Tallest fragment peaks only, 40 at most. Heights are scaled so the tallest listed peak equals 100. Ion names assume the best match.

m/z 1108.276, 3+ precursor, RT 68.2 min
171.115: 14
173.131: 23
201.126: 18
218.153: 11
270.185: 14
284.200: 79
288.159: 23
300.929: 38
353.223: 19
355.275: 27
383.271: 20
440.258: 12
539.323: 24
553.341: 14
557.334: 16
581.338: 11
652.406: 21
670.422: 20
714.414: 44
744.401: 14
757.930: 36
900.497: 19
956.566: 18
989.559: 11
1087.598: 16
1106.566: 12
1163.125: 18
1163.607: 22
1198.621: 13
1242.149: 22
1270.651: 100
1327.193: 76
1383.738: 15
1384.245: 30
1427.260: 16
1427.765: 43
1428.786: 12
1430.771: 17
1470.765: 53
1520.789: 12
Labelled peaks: 218.153 y2; 581.338 y5; 744.401 y6; 900.497 y8; 1106.566 y19 2+; 1163.125 y20 2+; 1198.621 y21 2+; 1242.149 y22 2+; 1270.651 y23 2+; 1327.193 y24 2+; 1383.738 y25 2+; 1427.260 y26 2+; 1470.765 y27 2+; 171.115 b2; 284.200 b3; 383.271 b4; 557.334 b6; 670.422 b7; 201.126 y2-NH3; 539.323 b6-H2O; 652.406 b7-H2O; 355.275 a4; 270.185 int(GLV); 288.159 int(SSI); 1384.245 y25 2+ 13C; 1427.765 y26 2+ 13C
Proposed sequence: IGLVSSILGSALNLRPIISC(+57.02)NEDGVYYTVAK
Est. probability: 0.90
Runners-up: -
Modifications: carbamidomethylation on C20
Elemental formula: C148H244N38O46S
Monoisotopic mass: 3321.7643 Da
Intensity explained: 71%
Cleavages seen: 15 of 30
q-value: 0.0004
Measured neutral mass: 3321.806 Da

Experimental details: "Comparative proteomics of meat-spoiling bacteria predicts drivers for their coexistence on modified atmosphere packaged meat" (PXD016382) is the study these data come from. Experimental condition: material: bacterial cells; medium: meat simulation medium; time: exponential growth phase. The digesting enzyme was trypsin. Note that the data were acquired on Q Exactive HF-X with HCD fragmentation.